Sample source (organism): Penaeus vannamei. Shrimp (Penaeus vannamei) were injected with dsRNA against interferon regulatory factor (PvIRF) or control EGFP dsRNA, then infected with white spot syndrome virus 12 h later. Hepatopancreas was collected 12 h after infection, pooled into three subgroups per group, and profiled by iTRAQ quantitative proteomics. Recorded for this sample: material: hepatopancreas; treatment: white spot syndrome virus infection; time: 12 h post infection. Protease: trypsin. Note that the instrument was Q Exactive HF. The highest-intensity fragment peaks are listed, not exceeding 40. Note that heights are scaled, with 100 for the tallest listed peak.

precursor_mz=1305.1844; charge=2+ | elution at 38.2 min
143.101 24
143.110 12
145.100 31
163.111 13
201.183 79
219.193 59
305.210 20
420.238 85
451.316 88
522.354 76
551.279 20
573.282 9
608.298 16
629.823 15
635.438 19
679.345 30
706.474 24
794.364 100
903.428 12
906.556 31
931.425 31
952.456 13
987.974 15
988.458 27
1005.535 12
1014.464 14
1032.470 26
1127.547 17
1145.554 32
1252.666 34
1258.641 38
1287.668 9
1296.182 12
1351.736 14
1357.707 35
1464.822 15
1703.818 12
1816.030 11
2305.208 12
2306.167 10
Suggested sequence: (+304.21)-DMGADHTILVSSGDAEAIAK(+304.21)
Conf.: near certain
Modified residues: an iTRAQ 8-plex tag on the N-terminus and an iTRAQ 8-plex tag on K20 | Chemical formula: C97[13C]14H185N29[15N]2O38S
Matched peaks:
- y1, 451.316
- y2, 522.354
- y3, 635.438
- y4, 706.474
- y6, 906.556
- y10, 1252.666
- y11, 1351.736
- y12, 1464.822
- b1, 420.238
- b2, 551.279
- b3, 608.298
- b4, 679.345
- b5, 794.364
- b6, 931.425
- b7, 1032.470
- b8, 1145.554
- b9, 1258.641
- b10, 1357.707
- b14, 1703.818
- b16^2, 952.456
- b17^2, 987.974
- b7-H2O, 1014.464
- b8-H2O, 1127.547
- a6, 903.428
- p-H2O^2, 1296.182
- tag ion, 305.210